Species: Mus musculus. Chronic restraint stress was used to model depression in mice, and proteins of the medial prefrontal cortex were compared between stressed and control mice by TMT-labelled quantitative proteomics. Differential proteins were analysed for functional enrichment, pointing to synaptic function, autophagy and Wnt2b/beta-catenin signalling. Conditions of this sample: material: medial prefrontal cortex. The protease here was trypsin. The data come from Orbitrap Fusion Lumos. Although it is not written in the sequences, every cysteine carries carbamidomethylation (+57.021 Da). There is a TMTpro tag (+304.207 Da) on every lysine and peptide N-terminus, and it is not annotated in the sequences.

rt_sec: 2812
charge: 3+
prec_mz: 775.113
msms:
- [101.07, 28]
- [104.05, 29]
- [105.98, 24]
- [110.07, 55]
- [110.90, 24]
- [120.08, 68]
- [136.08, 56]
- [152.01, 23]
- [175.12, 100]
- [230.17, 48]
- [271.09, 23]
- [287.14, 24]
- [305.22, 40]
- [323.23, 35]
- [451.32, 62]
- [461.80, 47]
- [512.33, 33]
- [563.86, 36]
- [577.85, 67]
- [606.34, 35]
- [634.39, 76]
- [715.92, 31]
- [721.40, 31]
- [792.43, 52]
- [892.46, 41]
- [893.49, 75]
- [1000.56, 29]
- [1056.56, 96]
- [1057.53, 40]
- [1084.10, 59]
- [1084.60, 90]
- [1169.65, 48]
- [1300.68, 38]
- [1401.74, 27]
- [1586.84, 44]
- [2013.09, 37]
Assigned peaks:
- 101.07: imm Q
- 104.05: imm M
- 120.08: imm F
- 136.08: imm Y
- 175.12: y(1)
- 287.14: internal-NAT
- 305.22: whole tag
- 461.80: b(3) 2+
- 512.33: b(4) 2+
- 577.85: b(5) 2+
- 634.39: b(6) 2+
- 715.92: b(7) 2+
- 721.40: y(6)
- 792.43: y(7)
- 893.49: y(8)
- 1056.56: y(9)
- 1169.65: y(10)
- 1300.68: y(11)
- 1401.74: y(12)
Peptide: KNATMLYTASQAFLR
Estimated confidence: 0.99
Modifications: only the fixed ones
Molecular formula: C92[13C]14H173N23[15N]4O28S
Calculated monoisotopic mass: 2322.3015 Da
Explained intensity: 58%
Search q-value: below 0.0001
Observed mass: 2322.317 Da